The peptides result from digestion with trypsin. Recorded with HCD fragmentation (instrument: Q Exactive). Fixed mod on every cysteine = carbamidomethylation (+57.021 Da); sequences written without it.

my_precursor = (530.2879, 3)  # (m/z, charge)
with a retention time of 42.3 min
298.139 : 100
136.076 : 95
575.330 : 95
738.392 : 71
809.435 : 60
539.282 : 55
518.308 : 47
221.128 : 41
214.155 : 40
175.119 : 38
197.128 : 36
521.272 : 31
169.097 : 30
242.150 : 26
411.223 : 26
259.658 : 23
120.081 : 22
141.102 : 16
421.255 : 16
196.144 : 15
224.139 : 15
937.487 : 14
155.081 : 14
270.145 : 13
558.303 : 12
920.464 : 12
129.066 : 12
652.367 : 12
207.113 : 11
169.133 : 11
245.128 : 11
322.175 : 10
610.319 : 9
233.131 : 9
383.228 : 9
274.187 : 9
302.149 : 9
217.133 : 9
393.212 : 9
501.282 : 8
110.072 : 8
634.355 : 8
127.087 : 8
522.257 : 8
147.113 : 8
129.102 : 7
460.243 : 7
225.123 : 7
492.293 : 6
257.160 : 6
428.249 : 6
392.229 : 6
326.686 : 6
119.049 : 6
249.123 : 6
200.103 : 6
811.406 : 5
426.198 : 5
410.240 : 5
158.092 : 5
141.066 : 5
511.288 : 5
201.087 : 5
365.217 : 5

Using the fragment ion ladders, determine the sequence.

Neutral precursor mass: 1587.842 Da, from m/z 530.2879 at charge 3+.

With water plus a proton (19.018) as the starting point, the y ladder from the C-terminus reads:
y1 175.119: +156.101 = R
y2 274.187: +99.068 = V
y3 421.255: +147.068 = F
y4 518.308: +97.053 = P
y5 575.330: +57.022 = G
y6 738.392: +163.062 = Y
y7 809.435: +71.043 = A
y8 937.487: +128.052 = Q
Going from the last y ion to the whole peptide (MH+): 651.36 = an unresolved gap

b ions read from the N-terminal end; the starting point is a proton (1.007):
b2 242.150: +241.143 = possibly L/I + Q
b4 410.240: +168.090 = possibly A + P
b5 539.282: +129.042 = E
b6 652.367: +113.085 = L/I

Together the steps give <gap 241.143><gap 168.090>ELQAYGPFVR, with each open stretch written as its mass. Each L may be isoleucine.

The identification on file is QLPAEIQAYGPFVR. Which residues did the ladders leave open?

Gap 241.143 -> QL (241.143)
Gap 168.090 -> PA (168.090)
Calculated mass 1587.841 Da; observed 1587.842 Da.

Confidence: very strong
Fragment matches: int PAE (298.139), immonium Y (136.076), y5 (575.330), y6 (738.392), y7 (809.435), b5 (539.282), y4 (518.308), a2 (214.155), y1 (175.119), b5-H2O (521.272), int PA (169.097), b2 (242.150), int LPAE (411.223), y4 2+ (259.658), immonium F (120.081), int PA-CO (141.102), y3 (421.255), b2-H2O (224.139), y8 (937.487), int GP (155.081), y5-NH3 (558.303), y8-NH3 (920.464), b6 (652.367), int PF (245.128), b3-NH3 (322.175), int PAEIQA (610.319), y2 (274.187), int GPF (302.149), int PF-CO (217.133), b4-NH3 (393.212), y4-NH3 (501.282), b6-H2O (634.355), int GP-CO (127.087), b5-NH3 (522.257), b2-NH3 (225.123), y2-NH3 (257.160), b4-H2O (392.229), int QA (200.103), b4 (410.240), y1-NH3 (158.092), a5 (511.288), int AE (201.087)